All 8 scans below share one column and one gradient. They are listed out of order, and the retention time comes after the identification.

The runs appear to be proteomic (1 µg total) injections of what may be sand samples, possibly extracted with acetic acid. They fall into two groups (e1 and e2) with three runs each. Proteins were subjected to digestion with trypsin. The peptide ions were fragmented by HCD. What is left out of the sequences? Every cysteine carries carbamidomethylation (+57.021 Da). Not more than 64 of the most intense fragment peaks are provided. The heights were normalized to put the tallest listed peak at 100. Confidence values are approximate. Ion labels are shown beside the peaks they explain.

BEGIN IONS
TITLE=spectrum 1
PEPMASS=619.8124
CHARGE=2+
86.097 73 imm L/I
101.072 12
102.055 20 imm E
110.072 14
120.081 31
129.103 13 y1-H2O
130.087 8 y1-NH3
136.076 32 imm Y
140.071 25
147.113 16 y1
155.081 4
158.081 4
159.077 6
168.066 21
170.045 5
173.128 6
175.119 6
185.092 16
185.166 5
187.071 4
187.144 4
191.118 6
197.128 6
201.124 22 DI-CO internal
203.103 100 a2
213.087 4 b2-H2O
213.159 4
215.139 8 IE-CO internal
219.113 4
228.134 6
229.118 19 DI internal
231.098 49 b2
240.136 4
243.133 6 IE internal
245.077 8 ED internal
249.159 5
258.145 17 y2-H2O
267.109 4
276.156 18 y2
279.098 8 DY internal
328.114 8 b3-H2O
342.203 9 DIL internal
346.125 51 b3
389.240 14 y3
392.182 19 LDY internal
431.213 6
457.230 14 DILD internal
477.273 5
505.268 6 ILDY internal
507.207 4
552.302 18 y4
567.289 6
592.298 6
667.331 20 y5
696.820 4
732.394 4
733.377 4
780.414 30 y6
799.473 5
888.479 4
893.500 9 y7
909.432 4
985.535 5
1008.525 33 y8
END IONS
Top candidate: TEDILDYIEK (0.99)
Retention time: 60.3 min

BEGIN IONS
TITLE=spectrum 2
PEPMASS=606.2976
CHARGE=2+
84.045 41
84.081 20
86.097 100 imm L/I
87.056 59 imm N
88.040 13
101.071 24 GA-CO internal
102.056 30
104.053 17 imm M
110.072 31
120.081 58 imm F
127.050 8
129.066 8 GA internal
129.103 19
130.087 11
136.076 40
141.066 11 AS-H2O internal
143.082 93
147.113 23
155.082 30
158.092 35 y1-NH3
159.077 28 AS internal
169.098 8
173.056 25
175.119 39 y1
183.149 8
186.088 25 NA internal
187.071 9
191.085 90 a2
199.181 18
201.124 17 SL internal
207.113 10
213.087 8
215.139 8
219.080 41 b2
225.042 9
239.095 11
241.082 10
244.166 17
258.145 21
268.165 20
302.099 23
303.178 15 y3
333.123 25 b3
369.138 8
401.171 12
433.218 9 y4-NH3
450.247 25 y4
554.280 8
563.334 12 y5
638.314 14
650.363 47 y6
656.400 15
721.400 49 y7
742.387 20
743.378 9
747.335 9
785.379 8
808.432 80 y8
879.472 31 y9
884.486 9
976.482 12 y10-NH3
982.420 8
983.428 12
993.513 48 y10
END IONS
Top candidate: SMNASASLFGAR (0.99)
Retention time: 37.6 min

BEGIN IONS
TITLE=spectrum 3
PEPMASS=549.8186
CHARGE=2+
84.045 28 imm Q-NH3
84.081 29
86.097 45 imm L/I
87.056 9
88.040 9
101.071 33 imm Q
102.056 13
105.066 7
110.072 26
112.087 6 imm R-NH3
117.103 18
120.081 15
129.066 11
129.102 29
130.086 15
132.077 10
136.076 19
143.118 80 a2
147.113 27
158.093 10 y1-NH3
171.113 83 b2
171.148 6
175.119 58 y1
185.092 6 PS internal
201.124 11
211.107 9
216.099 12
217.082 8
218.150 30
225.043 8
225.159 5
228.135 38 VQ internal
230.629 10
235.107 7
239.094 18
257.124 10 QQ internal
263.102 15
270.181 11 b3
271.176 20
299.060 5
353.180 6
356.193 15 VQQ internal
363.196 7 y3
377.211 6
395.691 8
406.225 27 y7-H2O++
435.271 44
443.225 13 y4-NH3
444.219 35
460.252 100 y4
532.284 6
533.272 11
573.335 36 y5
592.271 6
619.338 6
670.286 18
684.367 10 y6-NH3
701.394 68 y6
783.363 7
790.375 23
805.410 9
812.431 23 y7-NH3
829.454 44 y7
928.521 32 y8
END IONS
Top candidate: AVVQQLPSTR (0.99)
Retention time: 21.3 min

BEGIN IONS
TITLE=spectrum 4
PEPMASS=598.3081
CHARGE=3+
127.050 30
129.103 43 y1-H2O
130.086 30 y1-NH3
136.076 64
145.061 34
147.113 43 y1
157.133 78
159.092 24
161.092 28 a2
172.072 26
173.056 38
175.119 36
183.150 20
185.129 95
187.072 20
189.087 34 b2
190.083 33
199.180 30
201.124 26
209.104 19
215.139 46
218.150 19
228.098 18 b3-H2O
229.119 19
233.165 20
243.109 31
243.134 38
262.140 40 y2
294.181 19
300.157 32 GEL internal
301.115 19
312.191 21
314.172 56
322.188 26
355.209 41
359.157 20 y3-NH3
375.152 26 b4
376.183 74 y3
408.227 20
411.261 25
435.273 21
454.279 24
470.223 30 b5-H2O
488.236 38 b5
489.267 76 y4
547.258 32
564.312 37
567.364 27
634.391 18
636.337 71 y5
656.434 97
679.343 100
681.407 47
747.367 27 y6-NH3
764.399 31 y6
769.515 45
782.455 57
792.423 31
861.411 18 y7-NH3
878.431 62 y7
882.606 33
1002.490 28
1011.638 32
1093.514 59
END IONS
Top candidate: TSGELIGSGLNQFLNDK (0.99)
Probably mixed in: ALEILPTLVVK [z=2] - b2 at 185.129 | b3 at 314.172 | y6 at 656.434 | y7 at 769.515 | y8 at 882.606
Retention time: 62.0 min

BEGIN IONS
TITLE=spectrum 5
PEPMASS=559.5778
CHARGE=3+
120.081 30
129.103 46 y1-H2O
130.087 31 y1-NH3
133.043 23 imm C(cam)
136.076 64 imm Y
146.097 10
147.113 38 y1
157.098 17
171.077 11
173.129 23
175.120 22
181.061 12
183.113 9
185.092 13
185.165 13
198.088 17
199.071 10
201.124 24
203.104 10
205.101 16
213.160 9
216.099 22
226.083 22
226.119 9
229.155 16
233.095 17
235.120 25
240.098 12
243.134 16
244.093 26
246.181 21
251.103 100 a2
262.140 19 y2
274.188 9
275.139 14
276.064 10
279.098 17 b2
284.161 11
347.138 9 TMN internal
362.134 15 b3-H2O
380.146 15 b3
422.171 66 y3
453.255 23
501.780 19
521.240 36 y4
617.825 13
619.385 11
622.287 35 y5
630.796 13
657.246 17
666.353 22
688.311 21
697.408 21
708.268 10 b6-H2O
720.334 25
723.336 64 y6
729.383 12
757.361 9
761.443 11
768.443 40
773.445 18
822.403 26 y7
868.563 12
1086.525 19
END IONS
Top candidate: DYTMNTEVTTVCDK (0.99)
Retention time: 36.1 min

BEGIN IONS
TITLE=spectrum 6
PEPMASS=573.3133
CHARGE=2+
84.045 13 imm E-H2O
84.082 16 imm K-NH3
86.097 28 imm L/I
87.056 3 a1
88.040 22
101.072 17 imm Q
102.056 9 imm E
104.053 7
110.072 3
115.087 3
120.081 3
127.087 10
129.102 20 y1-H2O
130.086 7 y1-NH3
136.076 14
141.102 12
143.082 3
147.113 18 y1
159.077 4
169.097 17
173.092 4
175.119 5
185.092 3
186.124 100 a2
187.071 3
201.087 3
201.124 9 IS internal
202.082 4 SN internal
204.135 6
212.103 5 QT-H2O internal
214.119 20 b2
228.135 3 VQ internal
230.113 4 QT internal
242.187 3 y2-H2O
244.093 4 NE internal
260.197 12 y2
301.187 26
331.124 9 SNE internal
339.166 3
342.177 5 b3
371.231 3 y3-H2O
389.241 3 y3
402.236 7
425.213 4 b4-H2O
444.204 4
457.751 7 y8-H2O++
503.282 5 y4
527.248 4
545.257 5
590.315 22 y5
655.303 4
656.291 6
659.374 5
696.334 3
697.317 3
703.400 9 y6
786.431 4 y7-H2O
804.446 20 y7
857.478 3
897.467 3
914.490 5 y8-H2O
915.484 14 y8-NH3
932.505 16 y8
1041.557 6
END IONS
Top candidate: NVQTISNEIK (0.99)
Retention time: 23.9 min

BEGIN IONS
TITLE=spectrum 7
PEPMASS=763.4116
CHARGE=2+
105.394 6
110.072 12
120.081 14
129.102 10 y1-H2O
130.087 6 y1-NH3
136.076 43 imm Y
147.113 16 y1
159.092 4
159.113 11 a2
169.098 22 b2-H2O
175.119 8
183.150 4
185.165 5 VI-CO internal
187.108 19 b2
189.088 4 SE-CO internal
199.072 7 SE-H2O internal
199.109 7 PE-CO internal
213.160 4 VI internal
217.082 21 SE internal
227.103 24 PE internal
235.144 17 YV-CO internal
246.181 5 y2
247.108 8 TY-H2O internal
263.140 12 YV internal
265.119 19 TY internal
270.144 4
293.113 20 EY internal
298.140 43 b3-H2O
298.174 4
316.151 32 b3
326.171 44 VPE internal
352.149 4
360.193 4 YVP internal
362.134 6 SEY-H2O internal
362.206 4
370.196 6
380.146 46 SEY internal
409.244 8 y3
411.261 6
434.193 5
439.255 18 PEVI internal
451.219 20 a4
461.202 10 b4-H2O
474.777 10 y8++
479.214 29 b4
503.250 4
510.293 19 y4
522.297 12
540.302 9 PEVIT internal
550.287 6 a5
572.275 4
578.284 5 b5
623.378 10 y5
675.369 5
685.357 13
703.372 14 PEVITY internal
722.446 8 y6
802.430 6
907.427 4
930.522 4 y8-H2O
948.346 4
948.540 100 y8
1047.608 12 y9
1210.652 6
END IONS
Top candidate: VSEYVPEVITYVK (0.99)
Retention time: 53.1 min

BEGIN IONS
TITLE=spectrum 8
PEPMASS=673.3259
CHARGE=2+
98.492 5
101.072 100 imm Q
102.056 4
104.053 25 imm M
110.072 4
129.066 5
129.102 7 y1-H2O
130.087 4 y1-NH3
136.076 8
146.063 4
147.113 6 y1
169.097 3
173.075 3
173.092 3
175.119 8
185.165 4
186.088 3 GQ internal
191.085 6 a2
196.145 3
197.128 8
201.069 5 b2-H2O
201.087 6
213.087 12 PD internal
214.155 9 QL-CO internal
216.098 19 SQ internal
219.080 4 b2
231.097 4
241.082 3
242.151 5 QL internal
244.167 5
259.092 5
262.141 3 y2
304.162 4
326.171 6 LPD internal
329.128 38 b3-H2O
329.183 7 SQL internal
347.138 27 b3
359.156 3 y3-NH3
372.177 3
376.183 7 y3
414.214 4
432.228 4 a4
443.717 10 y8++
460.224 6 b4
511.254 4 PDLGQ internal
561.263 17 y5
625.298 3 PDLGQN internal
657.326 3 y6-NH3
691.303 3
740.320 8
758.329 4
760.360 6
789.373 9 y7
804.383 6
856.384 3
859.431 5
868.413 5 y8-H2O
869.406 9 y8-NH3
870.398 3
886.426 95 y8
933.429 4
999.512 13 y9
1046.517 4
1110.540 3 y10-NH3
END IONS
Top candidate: MSQLPDLGQNDK (0.99)
Retention time: 33.7 min